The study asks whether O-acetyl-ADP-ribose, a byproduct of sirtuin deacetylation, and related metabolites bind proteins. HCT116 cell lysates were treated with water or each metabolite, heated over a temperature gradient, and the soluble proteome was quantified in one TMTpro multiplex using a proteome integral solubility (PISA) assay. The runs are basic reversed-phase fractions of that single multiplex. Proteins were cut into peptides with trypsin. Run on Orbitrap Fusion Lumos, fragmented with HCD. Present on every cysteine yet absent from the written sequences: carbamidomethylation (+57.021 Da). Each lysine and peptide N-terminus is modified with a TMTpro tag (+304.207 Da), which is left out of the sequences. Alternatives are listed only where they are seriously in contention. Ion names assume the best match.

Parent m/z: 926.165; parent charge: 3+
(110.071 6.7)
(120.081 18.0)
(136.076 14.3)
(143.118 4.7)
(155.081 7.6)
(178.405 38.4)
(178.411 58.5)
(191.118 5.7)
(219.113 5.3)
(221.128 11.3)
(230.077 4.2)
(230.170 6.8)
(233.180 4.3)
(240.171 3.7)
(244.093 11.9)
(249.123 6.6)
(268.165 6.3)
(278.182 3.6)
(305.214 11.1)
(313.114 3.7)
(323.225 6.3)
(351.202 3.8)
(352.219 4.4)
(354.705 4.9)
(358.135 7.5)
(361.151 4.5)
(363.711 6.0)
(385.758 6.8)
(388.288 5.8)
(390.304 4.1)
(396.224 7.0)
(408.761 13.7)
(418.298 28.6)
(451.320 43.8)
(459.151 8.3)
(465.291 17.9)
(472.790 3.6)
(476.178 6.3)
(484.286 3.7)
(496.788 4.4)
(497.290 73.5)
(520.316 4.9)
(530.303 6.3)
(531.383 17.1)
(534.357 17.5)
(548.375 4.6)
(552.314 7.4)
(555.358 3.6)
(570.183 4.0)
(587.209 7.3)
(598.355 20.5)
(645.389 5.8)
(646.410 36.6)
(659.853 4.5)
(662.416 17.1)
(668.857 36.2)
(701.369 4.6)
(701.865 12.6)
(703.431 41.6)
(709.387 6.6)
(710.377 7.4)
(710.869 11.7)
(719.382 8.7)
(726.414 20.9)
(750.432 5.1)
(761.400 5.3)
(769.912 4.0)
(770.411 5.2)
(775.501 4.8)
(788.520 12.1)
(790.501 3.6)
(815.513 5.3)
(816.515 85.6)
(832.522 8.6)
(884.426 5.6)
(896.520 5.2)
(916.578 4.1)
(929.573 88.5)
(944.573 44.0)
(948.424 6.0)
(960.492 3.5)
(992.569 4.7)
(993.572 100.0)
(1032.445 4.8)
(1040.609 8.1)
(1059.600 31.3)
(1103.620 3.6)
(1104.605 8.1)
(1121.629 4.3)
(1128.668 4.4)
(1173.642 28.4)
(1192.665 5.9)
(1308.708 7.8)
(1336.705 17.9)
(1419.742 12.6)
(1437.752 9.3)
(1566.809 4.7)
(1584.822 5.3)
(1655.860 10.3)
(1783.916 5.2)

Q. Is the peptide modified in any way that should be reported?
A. Yes. What should be reported: oxidation on M18.

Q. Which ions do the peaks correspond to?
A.
- y1, 451.320
- y2, 598.355
- y3, 726.414
- y3(2+), 363.711
- y5, 896.520
- y6, 993.572
- y6(2+), 497.290
- y7, 1121.629
- y8, 1192.665
- b1, 418.298
- b2, 531.383
- b3, 646.410
- b4, 703.431
- b5, 816.515
- b6, 944.573
- b7, 1059.600
- b8, 1173.642
- b9, 1336.705
- b10, 1437.752
- b11, 1584.822
- b12, 1655.860
- b13, 1783.916
- y2-64, 534.357
- y3-64, 662.416
- y3-17, 709.387
- y4-64, 775.501
- y5-64, 832.522
- y6-64, 929.573
- y6-64(2+), 465.291
- y7-17, 1104.605
- y8-64, 1128.668
- b10-18, 1419.742
- b11-18, 1566.809
- a1, 390.304
- a5, 788.520
- a6, 916.578
- a9, 1308.708
- int PG, 155.081
- int FA-28, 191.118
- int FA, 219.113
- int TF-28, 221.128
- int DN, 230.077
- int QD, 244.093
- int TF, 249.123
- int PGI, 268.165
- int QDN, 358.135
- int QPGI, 396.224
- F immonium, 120.081
- Y immonium, 136.076
- tag ion, 305.214

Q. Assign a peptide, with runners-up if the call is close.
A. LLDGIQDNYTFAQPGIQM(ox)K
Probability correct: 99%

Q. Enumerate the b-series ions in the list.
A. b1, b2, b3, b4, b5, b6, b7, b8, b9, b10, b11, b12 and b13.

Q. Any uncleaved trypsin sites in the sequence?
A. Zero.